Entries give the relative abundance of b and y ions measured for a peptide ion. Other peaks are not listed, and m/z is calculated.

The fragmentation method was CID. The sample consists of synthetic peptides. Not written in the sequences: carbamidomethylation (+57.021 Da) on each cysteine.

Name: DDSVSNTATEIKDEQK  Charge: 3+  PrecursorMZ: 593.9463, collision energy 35
#1 202.611=2 y3 2+
#2 231.061=6 b2
#3 318.093=3 b3
#4 380.714=2 y6 2+
#5 417.162=3 b4
#6 531.277=2 y9 2+
#7 581.801=8 y10 2+
#8 638.823=9 y11 2+
#9 682.339=100 y12 2+
#10 731.873=22 y13 2+
#11 775.389=51 y14 2+

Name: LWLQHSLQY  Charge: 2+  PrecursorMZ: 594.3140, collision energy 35
#1 182.081=5 y1
#2 300.171=18 b2
#3 310.140=8 y2
#4 383.206=2 b6 2+
#5 413.255=10 b3
#6 439.748=5 b7 2+
#7 444.732=7 y7 2+
#8 503.777=100 b8 2+
#9 510.256=2 y4
#10 537.772=2 y8 2+
#11 541.313=3 b4
#12 647.315=4 y5
#13 678.372=4 b5
#14 765.404=3 b6
#15 775.373=4 y6
#16 878.488=22 b7
#17 888.457=22 y7
#18 1006.547=18 b8
#19 1074.537=1 y8

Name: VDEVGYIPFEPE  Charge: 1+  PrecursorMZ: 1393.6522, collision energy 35
#1 618.277=69 y5
#2 663.298=1 b6
#3 731.361=11 y6
#4 776.383=24 b7
#5 873.435=2 b8
#6 951.446=4 y8
#7 1020.504=7 b9
#8 1050.514=4 y9
#9 1149.546=100 b10
#10 1246.599=5 b11
#11 1294.584=1 y11

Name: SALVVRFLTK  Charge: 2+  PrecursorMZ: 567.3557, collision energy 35
#1 248.160=19 y2
#2 272.160=30 b3
#3 313.703=1 b6 2+
#4 361.245=4 y3
#5 371.229=15 b4
#6 382.245=4 y6 2+
#7 387.237=2 b7 2+
#8 431.779=20 y7 2+
#9 470.297=3 b5
#10 488.321=100 y8 2+
#11 494.303=4 b9 2+
#12 508.313=12 y4
#13 523.840=14 y9 2+
#14 626.398=15 b6
#15 664.414=23 y5
#16 763.482=79 y6
#17 773.467=13 b7
#18 862.551=44 y7
#19 886.551=66 b8
#20 975.635=11 y8
#21 987.599=43 b9

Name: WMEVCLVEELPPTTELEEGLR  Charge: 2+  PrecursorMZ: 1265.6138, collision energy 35
#1 819.353=2 b6
#2 845.436=2 y7
#3 918.421=4 b7
#4 946.484=1 y8
#5 1047.464=3 b8
#6 1144.584=4 y10
#7 1176.506=8 b9
#8 1241.637=100 y11
#9 1289.590=12 b10
#10 1354.721=11 y12
#11 1483.764=4 y13
#12 1612.807=8 y14
#13 1711.875=2 y15

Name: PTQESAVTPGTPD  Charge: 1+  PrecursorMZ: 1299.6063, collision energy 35
#1 456.209=16 b4
#2 486.219=8 y5
#3 543.241=6 b5
#4 587.267=18 y6
#5 614.278=4 b6
#6 713.346=19 b7
#7 814.394=47 b8
#8 911.447=5 b9
#9 968.468=11 b10
#10 1069.516=100 b11
#11 1166.569=6 b12